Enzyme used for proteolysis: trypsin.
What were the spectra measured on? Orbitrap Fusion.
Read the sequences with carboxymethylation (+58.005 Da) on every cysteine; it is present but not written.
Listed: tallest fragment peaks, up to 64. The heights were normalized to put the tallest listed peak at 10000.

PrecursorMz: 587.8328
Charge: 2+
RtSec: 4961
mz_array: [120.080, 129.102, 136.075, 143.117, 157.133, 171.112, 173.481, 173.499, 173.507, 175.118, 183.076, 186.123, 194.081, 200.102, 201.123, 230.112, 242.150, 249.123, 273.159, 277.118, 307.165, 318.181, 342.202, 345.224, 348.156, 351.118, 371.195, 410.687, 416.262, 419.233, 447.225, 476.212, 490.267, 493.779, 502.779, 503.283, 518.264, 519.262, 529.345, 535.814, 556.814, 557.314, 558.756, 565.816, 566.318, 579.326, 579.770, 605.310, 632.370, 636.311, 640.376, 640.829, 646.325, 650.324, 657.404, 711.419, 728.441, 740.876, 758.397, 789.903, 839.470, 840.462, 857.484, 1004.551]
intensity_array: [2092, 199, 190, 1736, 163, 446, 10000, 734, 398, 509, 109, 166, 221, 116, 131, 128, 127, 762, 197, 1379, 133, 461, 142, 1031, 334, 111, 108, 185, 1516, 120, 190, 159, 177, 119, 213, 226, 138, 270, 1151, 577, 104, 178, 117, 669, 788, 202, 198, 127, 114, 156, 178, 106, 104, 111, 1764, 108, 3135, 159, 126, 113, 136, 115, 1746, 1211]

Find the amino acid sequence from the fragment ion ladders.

Precursor m/z 587.8328 at 2+ works out to 1173.651 Da neutral mass.

Here is the y series, read from the C-terminus and starting from water plus a proton (19.018):
y1 175.118: +156.100 = R
y3 345.224: +170.106 = a gap that fits A + V, or G + L/I (order open)
y4 416.262: +71.038 = A
y5 529.345: +113.083 = L/I
y6 657.404: +128.059 = Q
y7 728.441: +71.037 = A
y8 857.484: +129.043 = E
y9 1004.551: +147.067 = F
Last y -> MH+ (whole peptide): 170.11 = a gap that fits A + V, or G + L/I (order open)

b ions in order from the N-terminus, measured from a proton (1.007):
b2 171.112: +170.105 = a gap that fits A + V, or G + L/I (order open)
b3 318.181: +147.069 = F
b4 447.225: +129.044 = E
b5 518.264: +71.039 = A
b6 646.325: +128.061 = Q

So far the sequence reads [170.105 Da]FEAQLA[170.106 Da]R, with masses in place of the unread parts. L stands for leucine or isoleucine, which have the same mass.

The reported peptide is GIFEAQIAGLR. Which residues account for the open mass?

GI accounts for the 170.105 gap (calc. 170.106).
GL accounts for the 170.106 gap (calc. 170.106).
Total: 1173.651 Da calculated, 1173.651 Da from the precursor.

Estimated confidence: 0.99
Interpreted peaks:
immonium F: 120.080
a2: 143.117
b2: 171.112
y1: 175.118
int AQ: 200.102
int QI: 242.150
int FE-28: 249.123
int FE: 277.118
b3: 318.181
y3: 345.224
int FEA: 348.156
y4: 416.262
b4: 447.225
int FEAQ: 476.212
a5: 490.267
y9-18^2: 493.779
y9^2: 502.779
y9^2 13C: 503.283
b5: 518.264
y5: 529.345
y6-17: 640.376
b6: 646.325
y6: 657.404
y7-17: 711.419
y7: 728.441
y8-18: 839.470
y8-17: 840.462
y8: 857.484
y9: 1004.551